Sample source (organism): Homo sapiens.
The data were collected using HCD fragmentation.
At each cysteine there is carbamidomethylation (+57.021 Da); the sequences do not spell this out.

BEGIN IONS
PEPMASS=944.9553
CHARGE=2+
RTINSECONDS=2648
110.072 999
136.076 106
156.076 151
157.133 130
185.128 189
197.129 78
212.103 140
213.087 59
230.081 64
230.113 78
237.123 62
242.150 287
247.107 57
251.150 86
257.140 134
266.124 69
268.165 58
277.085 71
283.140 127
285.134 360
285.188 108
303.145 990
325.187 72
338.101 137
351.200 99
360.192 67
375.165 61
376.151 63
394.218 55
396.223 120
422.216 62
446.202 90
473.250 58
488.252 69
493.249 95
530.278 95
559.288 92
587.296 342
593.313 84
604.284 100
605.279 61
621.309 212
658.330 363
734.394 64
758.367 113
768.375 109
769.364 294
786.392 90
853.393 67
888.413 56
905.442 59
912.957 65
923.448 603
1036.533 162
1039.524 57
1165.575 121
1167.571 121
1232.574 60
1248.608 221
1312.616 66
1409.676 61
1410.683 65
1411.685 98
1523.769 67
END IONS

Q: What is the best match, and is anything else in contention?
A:
- LAGATYM(ox)EIHQAGGGIHF	99%

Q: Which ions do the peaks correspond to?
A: [(110.072, "imm. H"), (136.076, "imm. Y"), (157.133, "a2"), (185.128, "b2"), (212.103, "internal GAT-H2O"), (230.113, "internal GAT"), (242.150, "b3"), (251.150, "internal IH"), (266.124, "internal HQ"), (277.085, "internal M(ox)E"), (285.134, "y2-H2O"), (303.145, "y2"), (396.223, "b5-H2O"), (473.250, "y4"), (530.278, "y5"), (559.288, "b6-H2O"), (587.296, "y6"), (658.330, "y7"), (769.364, "y8-NH3"), (786.392, "y8"), (888.413, "y17++"), (912.957, "precursor-CH4SO++"), (923.448, "y9"), (1036.533, "y10"), (1039.524, "b10-CH4SO"), (1165.575, "y11"), (1248.608, "y12-CH4SO"), (1312.616, "y12"), (1409.676, "b15-CH4SO"), (1410.683, "b15-CH4SO isotope"), (1411.685, "y13-CH4SO")]